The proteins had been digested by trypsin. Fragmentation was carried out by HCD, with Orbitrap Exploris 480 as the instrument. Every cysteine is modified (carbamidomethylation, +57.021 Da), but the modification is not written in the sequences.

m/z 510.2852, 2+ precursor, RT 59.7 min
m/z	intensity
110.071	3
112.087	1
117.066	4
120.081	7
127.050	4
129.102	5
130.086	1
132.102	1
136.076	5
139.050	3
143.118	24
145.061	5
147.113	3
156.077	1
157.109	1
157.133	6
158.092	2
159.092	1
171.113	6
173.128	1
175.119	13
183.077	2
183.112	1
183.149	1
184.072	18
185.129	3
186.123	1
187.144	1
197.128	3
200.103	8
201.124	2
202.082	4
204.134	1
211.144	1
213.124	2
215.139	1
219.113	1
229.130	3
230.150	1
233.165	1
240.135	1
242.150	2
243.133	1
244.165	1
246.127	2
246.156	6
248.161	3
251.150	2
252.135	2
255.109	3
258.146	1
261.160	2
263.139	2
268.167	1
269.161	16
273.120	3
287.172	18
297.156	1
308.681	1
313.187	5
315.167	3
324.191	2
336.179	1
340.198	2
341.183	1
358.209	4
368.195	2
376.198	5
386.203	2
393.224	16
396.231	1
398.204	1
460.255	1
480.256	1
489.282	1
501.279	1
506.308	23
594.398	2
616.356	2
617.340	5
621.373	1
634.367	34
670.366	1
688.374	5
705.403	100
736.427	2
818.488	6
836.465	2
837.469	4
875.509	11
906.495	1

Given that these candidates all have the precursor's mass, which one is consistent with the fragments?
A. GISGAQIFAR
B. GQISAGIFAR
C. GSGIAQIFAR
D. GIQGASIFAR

Option C: GSGIAQIFAR. Compare the matched b and y ions: 10 for A, 6 for B, 12 for C and 5 for D.

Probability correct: 0.99
Peak labels:
* 175.119 = y(1)
* 246.156 = y(2)
* 393.224 = y(3)
* 506.308 = y(4)
* 634.367 = y(5)
* 705.403 = y(6)
* 818.488 = y(7)
* 875.509 = y(8)
* 145.061 = b(2)
* 202.082 = b(3)
* 315.167 = b(4)
* 386.203 = b(5)
* 157.109 = y(1)-H2O
* 158.092 = y(1)-NH3
* 229.130 = y(2)-NH3
* 376.198 = y(3)-NH3
* 489.282 = y(4)-NH3
* 617.340 = y(5)-NH3
* 688.374 = y(6)-NH3
* 127.050 = b(2)-H2O
* 184.072 = b(3)-H2O
* 297.156 = b(4)-H2O
* 368.195 = b(5)-H2O
* 117.066 = a(2)
* 287.172 = a(4)
* 358.209 = a(5)
* 501.279 = p-H2O++
* 143.118 = internal GI-CO
* 157.133 = internal IA-CO
* 171.113 = internal GI
* 185.129 = internal IA
* 200.103 = internal AQ
* 219.113 = internal FA
* 233.165 = internal IF-CO
* 240.135 = internal SGI-H2O
* 242.150 = internal QI
* 258.146 = internal SGI
* 261.160 = internal IF
* 313.187 = internal IAQ
* 460.255 = internal AQIF
* 112.087 = immonium R-NH3
* 120.081 = immonium F